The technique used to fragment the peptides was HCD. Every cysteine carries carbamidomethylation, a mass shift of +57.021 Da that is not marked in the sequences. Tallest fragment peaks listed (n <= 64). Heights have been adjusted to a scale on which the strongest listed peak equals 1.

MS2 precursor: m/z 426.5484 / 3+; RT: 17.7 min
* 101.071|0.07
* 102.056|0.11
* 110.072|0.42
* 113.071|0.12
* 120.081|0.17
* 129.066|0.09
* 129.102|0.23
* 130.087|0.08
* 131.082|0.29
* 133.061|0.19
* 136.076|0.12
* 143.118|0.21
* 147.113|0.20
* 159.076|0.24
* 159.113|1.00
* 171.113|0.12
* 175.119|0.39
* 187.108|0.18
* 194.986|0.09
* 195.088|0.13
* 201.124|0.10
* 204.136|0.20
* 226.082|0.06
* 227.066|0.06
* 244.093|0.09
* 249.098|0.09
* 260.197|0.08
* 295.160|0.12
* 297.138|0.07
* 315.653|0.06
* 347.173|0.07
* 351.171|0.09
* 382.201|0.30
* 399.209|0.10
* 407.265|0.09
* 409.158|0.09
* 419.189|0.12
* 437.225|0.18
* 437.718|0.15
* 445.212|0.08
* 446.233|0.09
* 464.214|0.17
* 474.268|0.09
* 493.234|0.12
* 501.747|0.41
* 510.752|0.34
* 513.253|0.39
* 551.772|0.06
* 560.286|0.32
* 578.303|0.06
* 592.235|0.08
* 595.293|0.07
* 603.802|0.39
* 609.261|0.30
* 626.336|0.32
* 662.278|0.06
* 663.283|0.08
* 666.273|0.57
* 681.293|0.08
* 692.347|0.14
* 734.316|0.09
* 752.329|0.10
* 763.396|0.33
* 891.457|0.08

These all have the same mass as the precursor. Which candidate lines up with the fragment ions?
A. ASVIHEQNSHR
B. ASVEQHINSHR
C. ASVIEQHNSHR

Best fit: B
How many b and y ions match? 7 for A, 12 for B and 7 for C.

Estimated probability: 99%
Peak annotations:
175.12 → y(1)
399.21 → y(3)
513.25 → y(4)
626.34 → y(5)
763.40 → y(6)
382.20 → y(6) 2+
891.46 → y(7)
446.23 → y(7) 2+
510.75 → y(8) 2+
560.29 → y(9) 2+
603.80 → y(10) 2+
159.08 → b(2)
437.23 → y(7)-H2O 2+
437.72 → y(7)-NH3 2+
501.75 → y(8)-H2O 2+
551.77 → y(9)-NH3 2+
595.29 → y(10)-NH3 2+
131.08 → a(2)
159.11 → int(SV-CO)
187.11 → int(SV)
101.07 → immonium Q
102.06 → immonium E
110.07 → immonium H